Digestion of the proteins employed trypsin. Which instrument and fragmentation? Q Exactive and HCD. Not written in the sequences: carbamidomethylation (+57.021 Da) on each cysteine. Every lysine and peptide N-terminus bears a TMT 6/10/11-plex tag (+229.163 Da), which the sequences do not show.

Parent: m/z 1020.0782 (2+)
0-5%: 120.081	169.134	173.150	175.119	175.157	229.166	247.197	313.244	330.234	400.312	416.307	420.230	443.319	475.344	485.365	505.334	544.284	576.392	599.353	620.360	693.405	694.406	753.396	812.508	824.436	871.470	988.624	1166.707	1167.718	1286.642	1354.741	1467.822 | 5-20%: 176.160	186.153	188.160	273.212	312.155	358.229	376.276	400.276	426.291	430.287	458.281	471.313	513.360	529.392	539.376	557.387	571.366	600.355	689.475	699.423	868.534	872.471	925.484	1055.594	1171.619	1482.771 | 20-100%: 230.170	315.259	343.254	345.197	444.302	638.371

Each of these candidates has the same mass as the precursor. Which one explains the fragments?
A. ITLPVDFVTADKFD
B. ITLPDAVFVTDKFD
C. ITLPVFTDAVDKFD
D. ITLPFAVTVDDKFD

A (ITLPVDFVTADKFD). Count the b and y ions that match: 11 for A, 6 for B, 7 for C and 6 for D.

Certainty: 99%
Annotated peaks:
230.17: intact tag
444.30: b2
343.25: b1
315.26: a1
638.37: y3
557.39: b3
426.29: b2-H2O
529.39: a3
539.38: b3-H2O
868.53: b6
925.48: y6
312.16: internal PVD
1171.62: y8
1482.77: y11
120.08: F immonium
416.31: a2
824.44: y5
753.40: y4
620.36: y3-H2O
1286.64: y9